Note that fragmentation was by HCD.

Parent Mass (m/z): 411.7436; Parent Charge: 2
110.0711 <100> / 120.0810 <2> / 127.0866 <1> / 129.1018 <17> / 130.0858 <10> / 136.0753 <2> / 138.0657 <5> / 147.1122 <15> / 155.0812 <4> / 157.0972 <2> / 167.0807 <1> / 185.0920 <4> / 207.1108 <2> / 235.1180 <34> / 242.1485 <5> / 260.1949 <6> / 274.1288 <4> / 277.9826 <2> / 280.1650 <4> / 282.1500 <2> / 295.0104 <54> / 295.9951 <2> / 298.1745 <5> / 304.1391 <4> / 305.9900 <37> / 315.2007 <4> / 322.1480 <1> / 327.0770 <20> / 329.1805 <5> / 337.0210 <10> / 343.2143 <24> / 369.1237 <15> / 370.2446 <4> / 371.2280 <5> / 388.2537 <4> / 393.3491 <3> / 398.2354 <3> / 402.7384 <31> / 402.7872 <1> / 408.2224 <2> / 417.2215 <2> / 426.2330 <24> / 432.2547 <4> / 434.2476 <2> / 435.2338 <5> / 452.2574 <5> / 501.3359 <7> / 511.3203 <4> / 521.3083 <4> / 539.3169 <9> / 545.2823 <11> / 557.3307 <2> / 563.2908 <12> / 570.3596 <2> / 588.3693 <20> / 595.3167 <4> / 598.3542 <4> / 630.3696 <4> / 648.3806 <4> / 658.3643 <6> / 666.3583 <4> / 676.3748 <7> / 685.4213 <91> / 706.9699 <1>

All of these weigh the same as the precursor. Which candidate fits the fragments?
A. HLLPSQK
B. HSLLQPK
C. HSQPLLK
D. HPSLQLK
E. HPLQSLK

HPSLQLK, option D.

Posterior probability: 0.99
Labelled peaks:
147.1122	y1
260.1949	y2
388.2537	y3
501.3359	y4
588.3693	y5
685.4213	y6
343.2143	y6^2
235.1180	b2
322.1480	b3
435.2338	b4
563.2908	b5
282.1500	b5^2
676.3748	b6
129.1018	y1-18
130.0858	y1-17
370.2446	y3-18
371.2280	y3-17
570.3596	y5-18
304.1391	b3-18
417.2215	b4-18
545.2823	b5-18
658.3643	b6-18
648.3806	a6
402.7384	precursor-18^2
157.0972	internal-PS-28
167.0807	internal-PS-18
185.0920	internal-PS
242.1485	internal-LQ
280.1650	internal-PSL-18
298.1745	internal-PSL
329.1805	internal-SLQ
426.2330	internal-PSLQ
539.3169	internal-PSLQL
110.0711	immonium H